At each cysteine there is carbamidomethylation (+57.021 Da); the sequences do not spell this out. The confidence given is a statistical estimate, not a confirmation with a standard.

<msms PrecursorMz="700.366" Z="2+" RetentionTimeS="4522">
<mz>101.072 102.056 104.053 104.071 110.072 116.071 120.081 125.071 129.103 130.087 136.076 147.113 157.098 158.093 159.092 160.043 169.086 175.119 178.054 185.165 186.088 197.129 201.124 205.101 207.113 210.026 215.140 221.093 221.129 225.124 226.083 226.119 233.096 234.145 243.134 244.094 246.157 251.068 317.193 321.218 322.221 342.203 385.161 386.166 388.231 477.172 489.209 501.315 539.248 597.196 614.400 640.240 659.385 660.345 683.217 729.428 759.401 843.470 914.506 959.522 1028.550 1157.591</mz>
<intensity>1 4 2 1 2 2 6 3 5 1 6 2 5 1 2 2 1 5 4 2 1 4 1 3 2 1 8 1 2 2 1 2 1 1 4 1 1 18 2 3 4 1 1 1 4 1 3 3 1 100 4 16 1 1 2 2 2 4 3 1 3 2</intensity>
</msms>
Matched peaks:
- y1+, 175.119
- y2+, 246.157
- y3+, 317.193
- y4+, 388.231
- y5+, 501.315
- y6+, 614.400
- y7+, 729.428
- y8+, 843.470
- y9+, 914.506
- y10+, 1028.550
- y11+, 1157.591
- b2+, 243.134
- y1-NH3+, 158.093
- b2-H2O+, 225.124
- b5-H2O+, 539.248
- a1+, 102.056
- a2+, 215.140
Best hit: ELENANDLLAAAR
Confidence: 99%
Runners-up: none
Molecular formula: C58H98N18O22
Bond coverage: 11 of 12
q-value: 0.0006
Observed mass: 1398.717 Da

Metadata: The proteins underwent trypsin digestion. Spectra were acquired by HCD fragmentation; the instrument was Q Exactive.